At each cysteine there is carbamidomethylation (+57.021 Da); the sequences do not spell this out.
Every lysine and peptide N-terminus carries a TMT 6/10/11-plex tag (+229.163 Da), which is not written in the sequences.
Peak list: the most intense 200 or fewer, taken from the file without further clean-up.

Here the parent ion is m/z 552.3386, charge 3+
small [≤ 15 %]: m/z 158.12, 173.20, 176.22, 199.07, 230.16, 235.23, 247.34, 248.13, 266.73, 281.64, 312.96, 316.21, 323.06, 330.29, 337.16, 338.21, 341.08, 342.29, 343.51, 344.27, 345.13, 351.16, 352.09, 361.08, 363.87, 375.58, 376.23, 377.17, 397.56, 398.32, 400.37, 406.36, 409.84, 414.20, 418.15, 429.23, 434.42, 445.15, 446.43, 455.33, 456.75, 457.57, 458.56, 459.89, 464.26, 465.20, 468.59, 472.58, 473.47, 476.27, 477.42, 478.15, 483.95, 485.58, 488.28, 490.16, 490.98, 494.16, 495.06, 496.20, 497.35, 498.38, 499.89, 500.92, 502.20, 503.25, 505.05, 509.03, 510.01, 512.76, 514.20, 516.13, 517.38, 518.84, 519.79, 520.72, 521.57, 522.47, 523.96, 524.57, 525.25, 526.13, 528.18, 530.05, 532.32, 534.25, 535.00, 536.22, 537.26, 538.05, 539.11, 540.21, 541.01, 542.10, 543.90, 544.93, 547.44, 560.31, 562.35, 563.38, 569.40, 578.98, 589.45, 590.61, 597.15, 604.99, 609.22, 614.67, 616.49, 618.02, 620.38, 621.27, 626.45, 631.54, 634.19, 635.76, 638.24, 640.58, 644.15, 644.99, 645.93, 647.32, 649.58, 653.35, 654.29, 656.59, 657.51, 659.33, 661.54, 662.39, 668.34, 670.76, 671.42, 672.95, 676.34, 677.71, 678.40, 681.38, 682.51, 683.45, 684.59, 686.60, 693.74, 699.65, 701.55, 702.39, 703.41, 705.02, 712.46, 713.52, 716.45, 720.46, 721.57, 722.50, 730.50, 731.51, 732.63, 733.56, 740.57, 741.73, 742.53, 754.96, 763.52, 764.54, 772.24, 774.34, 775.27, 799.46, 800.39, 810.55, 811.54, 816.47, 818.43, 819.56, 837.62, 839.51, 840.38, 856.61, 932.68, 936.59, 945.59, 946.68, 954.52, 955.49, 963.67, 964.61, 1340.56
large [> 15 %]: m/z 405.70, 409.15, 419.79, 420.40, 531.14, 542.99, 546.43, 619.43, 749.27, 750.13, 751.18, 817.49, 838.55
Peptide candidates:
  NKHPTGWK [0.99]
PTMs: only the fixed ones | Precursor error: +1.0 ppm | Intensity explained: 36% | Cleavages seen: 7 of 7 | Protein match: Signal-induced proliferation-associated 1-like protein 3 (SIPA1L3, O60292) | Residues: 1453-1460 | Neutral mass: 1653.994 Da | Order taken from the database: none
Fragment matches: 344.27 is b(1), 351.16 is b(2)++, 376.23 is y(1), 377.17 is y(1) isotope, 409.15 is y(5)++, 419.79 is b(3)++, 510.01 is b(5)-H2O++, 518.84 is b(5)++, 546.43 is precursor-H2O+++, 562.35 is y(2), 563.38 is y(2) isotope, 619.43 is y(3), 620.38 is y(3) isotope, 640.58 is b(7)++, 656.59 is y(7)++, 683.45 is b(2)-H2O, 684.59 is b(2)-H2O isotope, 701.55 is b(2), 720.46 is y(4), 721.57 is y(4) isotope, 810.55 is a(3), 817.49 is y(5), 818.43 is y(5) isotope, 838.55 is b(3), 839.51 is b(3) isotope, 954.52 is y(6), 955.49 is y(6) isotope

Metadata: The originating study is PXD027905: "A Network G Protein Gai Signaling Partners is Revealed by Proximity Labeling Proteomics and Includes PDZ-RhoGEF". Species: Homo sapiens. Peptides were produced with trypsin as the protease. These are CID spectra acquired on Orbitrap Fusion. Fragments were measured at unit resolution, so match them within 0.5 m/z.